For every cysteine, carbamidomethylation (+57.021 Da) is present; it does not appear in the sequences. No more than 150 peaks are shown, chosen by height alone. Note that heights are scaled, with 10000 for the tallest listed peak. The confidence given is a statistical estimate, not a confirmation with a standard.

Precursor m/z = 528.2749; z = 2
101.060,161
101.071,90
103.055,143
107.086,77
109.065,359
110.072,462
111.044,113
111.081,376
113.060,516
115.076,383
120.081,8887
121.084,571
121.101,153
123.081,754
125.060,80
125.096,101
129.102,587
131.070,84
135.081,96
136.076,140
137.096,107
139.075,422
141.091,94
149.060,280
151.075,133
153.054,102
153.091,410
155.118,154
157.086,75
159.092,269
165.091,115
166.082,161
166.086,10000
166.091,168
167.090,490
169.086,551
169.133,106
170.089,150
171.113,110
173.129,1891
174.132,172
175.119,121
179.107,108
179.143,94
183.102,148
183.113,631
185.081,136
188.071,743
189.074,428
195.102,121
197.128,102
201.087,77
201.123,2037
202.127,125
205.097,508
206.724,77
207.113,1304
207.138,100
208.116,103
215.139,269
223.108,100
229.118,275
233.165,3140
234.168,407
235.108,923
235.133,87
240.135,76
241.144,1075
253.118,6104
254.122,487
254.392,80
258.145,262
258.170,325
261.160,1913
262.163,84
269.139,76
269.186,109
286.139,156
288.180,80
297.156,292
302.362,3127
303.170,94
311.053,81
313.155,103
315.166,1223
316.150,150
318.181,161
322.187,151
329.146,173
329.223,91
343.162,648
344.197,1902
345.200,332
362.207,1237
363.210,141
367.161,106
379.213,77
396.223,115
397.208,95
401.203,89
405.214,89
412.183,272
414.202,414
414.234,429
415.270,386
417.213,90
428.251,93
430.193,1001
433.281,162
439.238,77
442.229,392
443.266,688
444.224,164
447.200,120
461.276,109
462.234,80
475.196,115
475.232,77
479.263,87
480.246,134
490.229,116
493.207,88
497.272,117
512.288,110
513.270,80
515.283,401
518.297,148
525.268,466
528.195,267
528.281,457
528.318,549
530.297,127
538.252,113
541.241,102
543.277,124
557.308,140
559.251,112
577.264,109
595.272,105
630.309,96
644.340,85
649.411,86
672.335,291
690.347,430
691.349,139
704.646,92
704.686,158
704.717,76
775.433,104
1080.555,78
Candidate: FITVGGDISF - confident, 99%
Error: +1.6 ppm
Explained intensity: 64%
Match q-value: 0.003
Fragment annotation: 120.08 [imm. F]; 121.08 [imm. F isotope]; 166.09 [y1]; 167.09 [y1 isotope]; 173.13 [TV-CO internal]; 174.13 [TV-CO internal isotope]; 183.11 [TV-H2O internal]; 197.13 [IT-H2O internal]; 201.12 [TV internal]; 202.13 [TV internal isotope]; 215.14 [IT internal]; 229.12 [DI internal]; 233.17 [a2]; 234.17 [a2 isotope]; 235.11 [y2-H2O]; 240.14 [TVG-H2O internal]; 253.12 [y2]; 254.12 [y2 isotope]; 258.15 [TVG internal]; 261.16 [b2]; 262.16 [b2 isotope]; 286.14 [GDI internal]; 315.17 [TVGG internal]; 316.15 [DIS internal]; 329.15 [VGGD internal]; 343.16 [GGDI internal]; 344.20 [b3-H2O]; 345.20 [b3-H2O isotope]; 362.21 [b3]; 363.21 [b3 isotope]; 433.28 [a4]; 443.27 [b4-H2O]; 461.28 [b4]; 518.30 [b5]; 538.25 [y5]; 557.31 [b6-H2O]; 577.26 [y6-H2O]; 595.27 [y6]; 672.34 [b7-H2O]; 690.35 [b7]; 691.35 [b7 isotope]

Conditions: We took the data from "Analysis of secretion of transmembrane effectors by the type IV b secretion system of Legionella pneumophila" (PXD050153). Sample origin: Legionella pneumophila. The proteins underwent trypsin digestion. Mass spectrometer: Q Exactive. Fragmentation method: HCD.